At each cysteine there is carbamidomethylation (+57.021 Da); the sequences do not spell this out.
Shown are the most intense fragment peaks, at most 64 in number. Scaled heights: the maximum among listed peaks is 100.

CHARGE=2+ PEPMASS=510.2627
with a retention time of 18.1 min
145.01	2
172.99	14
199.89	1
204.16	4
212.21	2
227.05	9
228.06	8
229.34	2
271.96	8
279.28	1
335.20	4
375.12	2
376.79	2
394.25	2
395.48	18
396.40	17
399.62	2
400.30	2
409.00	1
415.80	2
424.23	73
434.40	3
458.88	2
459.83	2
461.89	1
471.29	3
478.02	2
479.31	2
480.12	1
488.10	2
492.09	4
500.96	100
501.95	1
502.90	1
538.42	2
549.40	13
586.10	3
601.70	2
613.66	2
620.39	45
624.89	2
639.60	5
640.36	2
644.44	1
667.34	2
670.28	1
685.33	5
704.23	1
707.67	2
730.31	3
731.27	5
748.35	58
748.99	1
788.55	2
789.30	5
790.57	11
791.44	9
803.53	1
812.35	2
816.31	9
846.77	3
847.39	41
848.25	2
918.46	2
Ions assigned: y(2) 204.16; y(3) 335.20; y(4) 434.40; y(5) 549.40; y(6) 620.39; y(7) 748.35; y(8) 847.39; y(8)^2 424.23; y(9) 918.46; y(9)^2 459.83; b(2) 172.99; b(3) 271.96; b(5) 471.29; b(6) 586.10; b(7) 685.33; b(8) 816.31; y(7)-H2O 730.31; y(7)-NH3 731.27; parent-H2O^2 500.96; y(8) M+1 848.25
Hits: {"TAVQADVMGK": "very strong, 99%"}
Modified residues: none | Elemental formula: C42H74N12O15S | Calculated monoisotopic mass: 1018.5117 Da | Mass error: -0.9 ppm | Matched intensity: 73% | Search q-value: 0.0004 | Protein match: Phosphate acetyltransferase (pta, A0A136WB98) | Protein positions: 390-399 | Order not fixed by the main ion series: G9-K10

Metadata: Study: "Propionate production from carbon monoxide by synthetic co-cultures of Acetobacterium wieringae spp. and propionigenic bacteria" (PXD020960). Species in the dataset: Acetobacterium wieringae and Anaerotignum neopropionicum DSM 3847. Sample conditions: strain: Acetobacterium wieringae strain JM + Anaerotignum neopropionicum DSM 3847; material: cell pellet; treatment: carbon monoxide with 20 mM acetate; medium: basal medium with 1 mM formate, 0.1 g/L yeast extract, 20 mM acetate, CO/N2/CO2 (50:30:20) headspace; time: day 15; extract: SDS lysate, in-gel trypsin digest; fraction: gel slice 3. The peptides come from proteins digested with trypsin. Setup: LTQ Orbitrap, CID. Fragment tolerance: 0.5 m/z.